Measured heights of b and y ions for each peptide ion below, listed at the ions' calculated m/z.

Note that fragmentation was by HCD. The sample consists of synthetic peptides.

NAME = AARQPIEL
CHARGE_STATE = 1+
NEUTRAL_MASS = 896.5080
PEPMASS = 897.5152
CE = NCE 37
# m/z,RA,annotation
143.081,15,b2
261.145,10,y2
299.183,100,b3
427.241,22,b4
471.281,20,y4
766.421,12,b7
END

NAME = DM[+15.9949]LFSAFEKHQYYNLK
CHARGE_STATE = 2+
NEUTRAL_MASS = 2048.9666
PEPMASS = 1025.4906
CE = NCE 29
# m/z,RA,annotation
147.113,11,y1
260.197,16,y2
263.070,100,b2
374.240,32,y3
376.154,84,b3
523.222,16,b4
537.303,26,y4
610.254,11,b5
685.349,11,y10++
700.366,32,y5
720.867,11,y11++
757.343,5,b12++
764.383,26,y12++
828.425,26,y6
837.917,26,y13++
894.459,37,y14++
895.896,32,b14++
952.438,26,b15++
965.484,53,y7
967.977,26,y15++
1093.579,26,y8
1222.621,21,y9
1369.690,26,y10
1440.727,11,y11
1527.759,16,y12
END

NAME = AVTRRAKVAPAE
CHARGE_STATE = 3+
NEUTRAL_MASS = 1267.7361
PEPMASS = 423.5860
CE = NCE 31
# m/z,RA,annotation
148.060,57,y1
171.113,1,b2
219.098,3,y2
316.150,5,y3
392.251,5,b7++
441.785,8,b8++
477.304,78,b9++
525.830,17,b10++
561.349,100,b11++
END